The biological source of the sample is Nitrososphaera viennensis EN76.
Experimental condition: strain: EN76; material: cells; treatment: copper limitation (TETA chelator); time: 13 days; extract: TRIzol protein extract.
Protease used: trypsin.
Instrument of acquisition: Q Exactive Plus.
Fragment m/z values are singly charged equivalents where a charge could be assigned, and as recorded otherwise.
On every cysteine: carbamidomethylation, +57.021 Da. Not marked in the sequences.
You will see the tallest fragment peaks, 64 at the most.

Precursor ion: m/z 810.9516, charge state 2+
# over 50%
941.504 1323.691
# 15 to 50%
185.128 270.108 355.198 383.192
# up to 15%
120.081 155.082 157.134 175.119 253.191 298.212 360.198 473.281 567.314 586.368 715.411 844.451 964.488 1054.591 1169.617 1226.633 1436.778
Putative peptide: IAIPGDLPEELIGQR (0.99)
Precursor error: +0.2 ppm; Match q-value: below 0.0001; From protein: Uncharacterized protein (NVIE_026520, A0A060HP90); Protein positions: 199-213
Fragment assignments:
155.082 → int. PG
157.134 → a2
175.119 → y1
185.128 → b2
270.108 → int. PGD
298.212 → b3
360.198 → y3
383.192 → int. IPGD
473.281 → y4
567.314 → b6
586.368 → y5
715.411 → y6
844.451 → y7
941.504 → y8
1054.591 → y9
1169.617 → y10
1226.633 → y11
1323.691 → y12
1436.778 → y13